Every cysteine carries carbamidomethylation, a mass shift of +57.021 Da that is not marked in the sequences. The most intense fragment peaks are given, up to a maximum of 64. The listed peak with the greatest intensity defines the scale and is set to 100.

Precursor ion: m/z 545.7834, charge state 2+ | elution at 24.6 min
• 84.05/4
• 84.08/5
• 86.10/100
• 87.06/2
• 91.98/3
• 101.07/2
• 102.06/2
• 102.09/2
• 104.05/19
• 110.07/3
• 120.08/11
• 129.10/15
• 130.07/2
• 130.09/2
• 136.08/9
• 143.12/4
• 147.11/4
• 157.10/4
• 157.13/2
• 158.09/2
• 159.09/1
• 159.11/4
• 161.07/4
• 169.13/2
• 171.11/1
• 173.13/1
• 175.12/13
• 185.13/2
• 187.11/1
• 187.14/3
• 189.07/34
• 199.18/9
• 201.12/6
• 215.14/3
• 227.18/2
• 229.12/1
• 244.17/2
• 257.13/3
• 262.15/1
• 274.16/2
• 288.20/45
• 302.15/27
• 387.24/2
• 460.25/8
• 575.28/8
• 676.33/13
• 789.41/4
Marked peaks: 175.12 = y1; 288.20 = y2; 460.25 = y4; 575.28 = y5; 676.33 = y6; 789.41 = y7; 189.07 = b2; 302.15 = b3; 158.09 = y1-NH3; 161.07 = a2; 274.16 = a3; 143.12 = internal GL-CO; 171.11 = internal GL; 187.14 = internal IT-CO; 199.18 = internal LI-CO; 201.12 = internal DL-CO; 215.14 = internal IT; 227.18 = internal LI; 229.12 = internal DL; 86.10 = L/I immonium; 104.05 = M immonium
Best match: MGLITN(deam)GDLR
Confidence in the match: 99%
Monoisotopic mass: 1089.5488 Da
Neutral mass: 1089.552 Da

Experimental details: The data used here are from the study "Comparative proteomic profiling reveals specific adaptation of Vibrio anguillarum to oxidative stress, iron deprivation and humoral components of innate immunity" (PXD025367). Source organism: Vibrio anguillarum. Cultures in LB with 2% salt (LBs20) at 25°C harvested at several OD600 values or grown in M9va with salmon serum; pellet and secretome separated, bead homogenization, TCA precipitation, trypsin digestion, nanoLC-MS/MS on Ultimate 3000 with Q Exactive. The peptides come from proteins digested with trypsin. Fragmentation by HCD; spectra measured on Q Exactive.